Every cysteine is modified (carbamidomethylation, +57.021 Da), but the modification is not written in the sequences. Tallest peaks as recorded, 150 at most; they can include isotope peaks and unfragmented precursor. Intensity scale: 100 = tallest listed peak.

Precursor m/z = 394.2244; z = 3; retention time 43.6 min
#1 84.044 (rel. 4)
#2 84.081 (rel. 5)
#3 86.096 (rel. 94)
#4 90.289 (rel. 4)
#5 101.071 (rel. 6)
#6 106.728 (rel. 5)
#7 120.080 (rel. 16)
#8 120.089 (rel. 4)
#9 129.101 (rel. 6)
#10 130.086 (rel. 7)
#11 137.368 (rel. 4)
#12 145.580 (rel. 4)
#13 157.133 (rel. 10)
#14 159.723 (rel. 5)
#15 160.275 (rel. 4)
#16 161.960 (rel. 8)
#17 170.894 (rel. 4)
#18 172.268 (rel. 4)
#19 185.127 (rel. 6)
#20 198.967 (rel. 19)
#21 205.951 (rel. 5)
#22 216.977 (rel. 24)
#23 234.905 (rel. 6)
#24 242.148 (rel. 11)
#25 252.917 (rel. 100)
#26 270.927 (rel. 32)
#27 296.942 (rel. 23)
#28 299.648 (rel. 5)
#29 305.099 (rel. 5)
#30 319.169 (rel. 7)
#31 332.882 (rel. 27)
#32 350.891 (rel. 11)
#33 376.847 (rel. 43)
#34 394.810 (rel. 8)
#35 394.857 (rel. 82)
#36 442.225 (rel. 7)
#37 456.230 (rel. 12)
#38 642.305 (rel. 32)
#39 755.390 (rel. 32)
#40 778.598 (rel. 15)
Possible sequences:
* IALQIWHSGR: 0.99
Monoisotopic mass: 1179.6513 Da; Precursor mass error: +0.1 ppm; Explained intensity: 30%; Bond coverage: 6 of 9; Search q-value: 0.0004; Neutral mass: 1179.651 Da; Residues the ladder does not order: I1-A2, S8-R10
Interpreted peaks:
- 319.169: y3 +SGR
- 456.230: y4 +H
- 642.305: y5 +W
- 755.390: y6 +I
- 442.225: y7^2+ +Q
- 185.127: b2 +IA
- 157.133: a2
- 84.044: immonium Q-17
- 86.096: immonium L/I
- 101.071: immonium Q

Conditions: Species sampled: Paramecium tetraurelia. The sample was digested using trypsin. MS used: timsTOF Pro 2.